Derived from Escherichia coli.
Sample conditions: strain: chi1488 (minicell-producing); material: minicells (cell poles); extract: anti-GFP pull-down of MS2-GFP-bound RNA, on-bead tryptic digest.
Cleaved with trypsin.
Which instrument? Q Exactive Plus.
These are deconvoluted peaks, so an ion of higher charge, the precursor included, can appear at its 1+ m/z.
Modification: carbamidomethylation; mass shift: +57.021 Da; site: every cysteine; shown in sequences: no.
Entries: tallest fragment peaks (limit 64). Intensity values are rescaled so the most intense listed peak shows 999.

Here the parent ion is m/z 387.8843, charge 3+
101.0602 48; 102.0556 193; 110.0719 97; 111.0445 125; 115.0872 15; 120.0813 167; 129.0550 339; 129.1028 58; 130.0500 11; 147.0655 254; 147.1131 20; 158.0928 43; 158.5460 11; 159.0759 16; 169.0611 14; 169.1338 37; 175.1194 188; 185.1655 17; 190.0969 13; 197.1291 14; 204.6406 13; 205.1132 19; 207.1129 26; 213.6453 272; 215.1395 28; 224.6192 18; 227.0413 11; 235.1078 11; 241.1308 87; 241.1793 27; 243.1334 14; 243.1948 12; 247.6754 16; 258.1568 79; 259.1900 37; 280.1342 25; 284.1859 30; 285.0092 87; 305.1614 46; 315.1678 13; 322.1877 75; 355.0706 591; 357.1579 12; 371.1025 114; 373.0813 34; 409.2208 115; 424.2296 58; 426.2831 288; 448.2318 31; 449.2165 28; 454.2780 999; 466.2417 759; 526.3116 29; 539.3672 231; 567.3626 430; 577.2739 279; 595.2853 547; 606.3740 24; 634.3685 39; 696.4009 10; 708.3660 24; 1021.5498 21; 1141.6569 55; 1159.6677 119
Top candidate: TRPVLEGSFR
ID confidence: confident, 99%
Next best: n/a
Modifications: none
Chemical formula: C51H84N16O15
Calculated mass: 1160.6302 Da
Precursor error: +0.7 ppm
Explained intensity: 65%
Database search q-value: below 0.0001
Organism: Escherichia coli
Observed mass: 1160.631 Da
Stretches of unproven order: T1-R2, P3-V4
Fragment matches: b4 (454.2780) | y4 (466.2417) | y5 (595.2853) | b5 (567.3626) | a4 (426.2831) | y5-H2O (577.2739) | a5 (539.3672) | immonium E (102.0556) | y1 (175.1194) | immonium F (120.0813) | y3 (409.2208) | b2-NH3 (241.1308) | b2 (258.1568) | y2 (322.1877) | y2-NH3 (305.1614) | y1-NH3 (158.0928) | int PV-CO (169.1338) | y4-H2O (448.2318) | b5++ (284.1859) | int LE-CO (215.1395) | y4-NH3 (449.2165) | int SF-CO (207.1129) | y6 (708.3660) | y3++ (205.1132) | y4-H2O++ (224.6192) | int LE (243.1334) | int PV (197.1291) | int SF (235.1078) | b6 (696.4009)